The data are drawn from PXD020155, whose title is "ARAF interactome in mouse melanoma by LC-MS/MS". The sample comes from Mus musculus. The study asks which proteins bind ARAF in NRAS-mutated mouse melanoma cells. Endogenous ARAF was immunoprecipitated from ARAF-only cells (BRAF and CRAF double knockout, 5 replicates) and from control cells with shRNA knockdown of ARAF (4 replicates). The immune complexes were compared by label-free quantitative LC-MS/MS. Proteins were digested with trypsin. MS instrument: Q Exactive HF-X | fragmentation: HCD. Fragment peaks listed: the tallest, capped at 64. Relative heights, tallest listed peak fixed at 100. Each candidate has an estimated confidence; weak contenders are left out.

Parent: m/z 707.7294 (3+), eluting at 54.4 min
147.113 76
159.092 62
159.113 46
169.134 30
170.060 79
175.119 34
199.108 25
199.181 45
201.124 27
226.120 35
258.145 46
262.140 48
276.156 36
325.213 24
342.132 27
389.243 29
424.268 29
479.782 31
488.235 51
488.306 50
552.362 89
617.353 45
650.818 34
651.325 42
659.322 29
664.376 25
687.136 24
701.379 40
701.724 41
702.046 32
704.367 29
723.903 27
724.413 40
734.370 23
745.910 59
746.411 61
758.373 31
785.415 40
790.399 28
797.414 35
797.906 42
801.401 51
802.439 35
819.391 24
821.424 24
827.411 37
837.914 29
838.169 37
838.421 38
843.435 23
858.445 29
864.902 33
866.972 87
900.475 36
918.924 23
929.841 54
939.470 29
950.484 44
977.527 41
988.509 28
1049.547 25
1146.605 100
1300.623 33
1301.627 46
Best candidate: RAPVKPPTQPVGFDLEIEK [99%]
Modified residues: none
Chemical formula: C97H157N25O28
Calculated monoisotopic mass: 2120.1630 Da
Intensity explained: 32%
Bond coverage: 10 of 18
From protein: Targeting protein for Xklp2 (Tpx2, A2APB8)
Residues: 421-439
Ion assignments: 147.113 = y1 +K; 276.156 = y2 +E; 389.243 = y3 +I; 950.484 = y8; 1049.547 = y9 +V; 1146.605 = y10 +P; 785.415 = y14++; 424.268 = b4; 552.362 = b5 +K; 325.213 = b6++ +P; 745.910 = b14++; 866.972 = b16++ +LE; 258.145 = y2-H2O; 479.782 = b9-NH3++; 701.724 = parent-H2O+++; 746.411 = b14++ isotope